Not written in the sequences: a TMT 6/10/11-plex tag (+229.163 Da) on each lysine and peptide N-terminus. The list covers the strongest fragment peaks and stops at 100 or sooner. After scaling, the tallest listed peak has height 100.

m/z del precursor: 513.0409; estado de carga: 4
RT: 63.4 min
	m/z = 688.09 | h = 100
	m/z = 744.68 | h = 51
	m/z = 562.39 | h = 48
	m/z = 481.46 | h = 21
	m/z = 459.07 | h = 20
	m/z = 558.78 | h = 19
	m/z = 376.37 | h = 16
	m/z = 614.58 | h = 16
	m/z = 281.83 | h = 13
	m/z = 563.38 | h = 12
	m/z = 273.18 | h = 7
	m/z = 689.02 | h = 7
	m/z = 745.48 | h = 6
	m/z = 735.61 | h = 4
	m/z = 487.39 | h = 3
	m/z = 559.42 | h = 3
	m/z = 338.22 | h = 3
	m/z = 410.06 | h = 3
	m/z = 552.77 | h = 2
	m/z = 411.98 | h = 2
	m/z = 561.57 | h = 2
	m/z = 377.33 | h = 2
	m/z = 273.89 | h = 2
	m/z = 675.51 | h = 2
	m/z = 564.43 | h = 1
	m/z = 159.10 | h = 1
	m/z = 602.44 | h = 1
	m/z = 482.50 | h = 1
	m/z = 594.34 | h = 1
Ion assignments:
376.37,y1
562.39,y2
338.22,y3++
411.98,y4++
481.46,b2
614.58,b9++
410.06,b9+++
688.09,b10++
459.07,b10+++
744.68,b11++
558.78,b12+++
281.83,y2++ or b3-H2O++
377.33,y1 13C
482.50,b2 13C
563.38,y2 13C
Best hit: NHVHIANPDFIWK (high)
Modified residues: only the fixed ones
Chemical formula: C91[13C]8H147N23[15N]2O22
Theoretical neutral mass: 2048.1362 Da
Mass error: -0.8 ppm
Share of listed intensity explained: 88%
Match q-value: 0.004
Organism: Homo sapiens
Precursor neutral mass: 2048.134 Da
Stretches of unproven order: N1-H2, V3-D9

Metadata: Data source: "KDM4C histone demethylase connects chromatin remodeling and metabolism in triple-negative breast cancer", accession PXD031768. Derived from Homo sapiens. Sample conditions: extract: KDM4C chromatin immunoprecipitation (RIME). Digest: trypsin. Instrument: LTQ Orbitrap Velos, CID. MS2 resolution: low (0.5 m/z tolerance).